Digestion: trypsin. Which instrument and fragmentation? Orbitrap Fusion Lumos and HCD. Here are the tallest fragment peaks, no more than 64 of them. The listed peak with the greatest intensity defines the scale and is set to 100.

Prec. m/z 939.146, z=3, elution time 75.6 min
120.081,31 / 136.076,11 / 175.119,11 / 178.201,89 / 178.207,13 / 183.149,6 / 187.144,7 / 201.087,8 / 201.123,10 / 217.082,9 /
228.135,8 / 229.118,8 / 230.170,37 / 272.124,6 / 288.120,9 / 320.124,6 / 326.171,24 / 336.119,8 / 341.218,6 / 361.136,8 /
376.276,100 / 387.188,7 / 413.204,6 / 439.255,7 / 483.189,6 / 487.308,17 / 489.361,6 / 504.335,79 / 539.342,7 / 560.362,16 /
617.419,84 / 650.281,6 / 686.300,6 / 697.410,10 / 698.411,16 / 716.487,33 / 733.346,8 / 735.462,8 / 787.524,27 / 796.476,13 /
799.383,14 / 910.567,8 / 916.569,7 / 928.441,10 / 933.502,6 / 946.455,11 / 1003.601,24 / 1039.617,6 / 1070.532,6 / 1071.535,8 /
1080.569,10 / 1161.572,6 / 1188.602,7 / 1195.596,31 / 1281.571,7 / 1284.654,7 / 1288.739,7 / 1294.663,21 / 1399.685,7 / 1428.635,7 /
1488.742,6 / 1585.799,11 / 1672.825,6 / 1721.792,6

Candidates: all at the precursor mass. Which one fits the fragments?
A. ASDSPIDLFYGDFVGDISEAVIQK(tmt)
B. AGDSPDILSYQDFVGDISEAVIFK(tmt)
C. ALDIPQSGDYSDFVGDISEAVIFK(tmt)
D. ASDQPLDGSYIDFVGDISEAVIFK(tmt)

(A)
Looking at matched b and y ions, we get 14 for A, 2 for B, 1 for C and 1 for D.

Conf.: 99%
Interpreted peaks:
120.081,immonium F
136.076,immonium Y
201.087,EA internal
201.123,IS internal
217.082,SE internal
229.118,ID internal
230.170,whole tag
272.124,VGD internal
288.120,SEA internal
320.124,GDF internal
326.171,PID internal
336.119,YGD internal
341.218,VIQ internal
361.136,b4
376.276,y1
387.188,SEAV internal
413.204,DSPI internal
439.255,PIDL internal
483.189,FYGD internal
487.308,y2-NH3
504.335,y2
617.419,y3
686.300,b7
716.487,y4
787.524,y5
799.383,b8
916.569,y6
928.441,b9-H2O
946.455,b9
1003.601,y7
1281.571,b12
1288.739,y10
1428.635,b13